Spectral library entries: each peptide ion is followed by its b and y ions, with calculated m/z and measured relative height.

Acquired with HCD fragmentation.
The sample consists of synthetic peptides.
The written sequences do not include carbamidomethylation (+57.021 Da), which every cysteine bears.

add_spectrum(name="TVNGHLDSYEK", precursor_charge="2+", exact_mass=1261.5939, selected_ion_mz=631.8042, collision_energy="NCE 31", data=[(147.113,36.0,"y1"),(201.123,49.0,"b2"),(276.155,19.0,"y2"),(315.166,7.0,"b3"),(439.219,8.0,"y3"),(446.214,19.0,"y7 2+"),(474.725,12.0,"y8 2+"),(509.247,12.0,"b5"),(526.251,35.0,"y4"),(531.746,92.0,"y9 2+"),(581.280,26.0,"y10 2+"),(622.331,10.0,"b6"),(641.278,25.0,"y5"),(737.358,17.0,"b7"),(754.362,34.0,"y6"),(824.390,6.0,"b8"),(891.421,20.0,"y7"),(948.442,38.0,"y8"),(987.453,9.0,"b9"),(1062.485,100.0,"y9"),(1116.496,20.0,"b10")])

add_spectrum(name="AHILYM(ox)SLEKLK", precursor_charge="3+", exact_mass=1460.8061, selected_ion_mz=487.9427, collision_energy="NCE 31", data=[(147.113,34.4,"y1"),(209.103,100.0,"b2"),(260.197,16.7,"y2"),(299.671,2.1,"b5 2+"),(315.713,4.2,"y5 2+"),(322.187,52.1,"b3"),(359.229,3.1,"y6 2+"),(373.189,11.5,"b6 2+"),(388.292,18.8,"y3"),(416.705,3.1,"b7 2+"),(432.747,9.4,"y7 2+"),(435.271,46.9,"b4"),(514.278,15.6,"y8 2+"),(517.334,52.1,"y4"),(570.820,13.5,"y9 2+"),(598.335,62.5,"b5"),(627.362,21.9,"y10 2+"),(630.419,25.0,"y5"),(695.892,2.1,"y11 2+"),(717.451,58.3,"y6"),(745.370,6.2,"b6"),(864.486,10.4,"y7"),(1027.549,10.4,"y8"),(1074.529,3.1,"b9")])

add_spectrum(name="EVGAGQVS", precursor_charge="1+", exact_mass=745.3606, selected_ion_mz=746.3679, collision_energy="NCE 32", data=[(106.050,11.8,"y1"),(205.118,23.5,"y2"),(229.118,27.4,"b2"),(286.140,64.7,"b3"),(357.177,41.2,"b4"),(390.198,21.6,"y4"),(414.198,23.5,"b5"),(518.257,23.5,"y6"),(542.257,100.0,"b6"),(641.325,66.7,"b7")])

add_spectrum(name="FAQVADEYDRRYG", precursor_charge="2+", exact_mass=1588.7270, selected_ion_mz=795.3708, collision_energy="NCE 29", data=[(219.113,16.0,"b2"),(347.171,50.0,"b3"),(395.204,10.0,"y3"),(415.201,6.0,"y6 2+"),(446.240,17.0,"b4"),(479.723,96.0,"y7 2+"),(517.277,11.0,"b5"),(551.305,100.0,"y4"),(622.289,5.0,"y10 2+"),(632.304,16.0,"b6"),(676.323,21.0,"b11 2+"),(686.318,10.0,"y11 2+"),(721.837,9.0,"y12 2+"),(757.855,4.0,"b12 2+"),(761.346,6.0,"b7"),(829.395,6.0,"y6"),(924.410,3.0,"b8"),(958.438,17.0,"y7"),(1039.437,15.0,"b9"),(1073.465,4.0,"y8"),(1144.502,5.0,"y9")])

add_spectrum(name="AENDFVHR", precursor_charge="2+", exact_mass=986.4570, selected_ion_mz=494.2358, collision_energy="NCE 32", data=[(175.119,36.0,"y1"),(201.087,42.0,"b2"),(279.661,4.0,"y4 2+"),(312.178,46.0,"y2"),(315.130,6.0,"b3"),(337.174,3.0,"y5 2+"),(394.196,14.0,"y6 2+"),(411.246,56.0,"y3"),(430.157,6.0,"b4"),(458.717,5.0,"y7 2+"),(558.315,59.0,"y4"),(673.342,39.0,"y5"),(787.385,100.0,"y6"),(916.427,8.0,"y7")])

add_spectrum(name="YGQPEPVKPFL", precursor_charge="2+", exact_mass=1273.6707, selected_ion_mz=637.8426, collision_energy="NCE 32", data=[(132.102,5.0,"y1"),(221.092,27.0,"b2"),(279.170,9.0,"y2"),(349.151,52.0,"b3"),(350.723,11.0,"y6 2+"),(376.223,34.0,"y3"),(446.203,2.0,"b4"),(463.771,27.0,"y8 2+"),(504.318,32.0,"y4"),(575.246,6.0,"b5"),(603.386,2.0,"y5"),(700.439,82.0,"y6"),(771.367,4.0,"b7"),(829.482,8.0,"y7"),(899.462,2.0,"b8"),(926.535,100.0,"y8"),(1111.615,5.0,"y10"),(1143.583,2.0,"b10")])

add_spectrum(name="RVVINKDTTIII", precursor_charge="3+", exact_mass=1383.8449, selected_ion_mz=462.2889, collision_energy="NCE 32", data=[(132.102,100.0,"y1"),(245.186,33.0,"y2"),(256.177,6.0,"b2"),(355.245,41.0,"b3"),(355.737,5.0,"b6 2+"),(413.251,40.0,"b7 2+"),(463.775,24.0,"b8 2+"),(468.329,50.0,"b4"),(514.298,23.0,"b9 2+"),(565.345,3.0,"y10 2+"),(570.840,12.0,"b10 2+"),(582.372,50.0,"b5"),(627.382,2.0,"b11 2+"),(710.467,24.0,"b6"),(825.494,49.0,"b7"),(926.542,12.0,"b8"),(1027.589,4.0,"b9"),(1140.674,2.0,"b10")])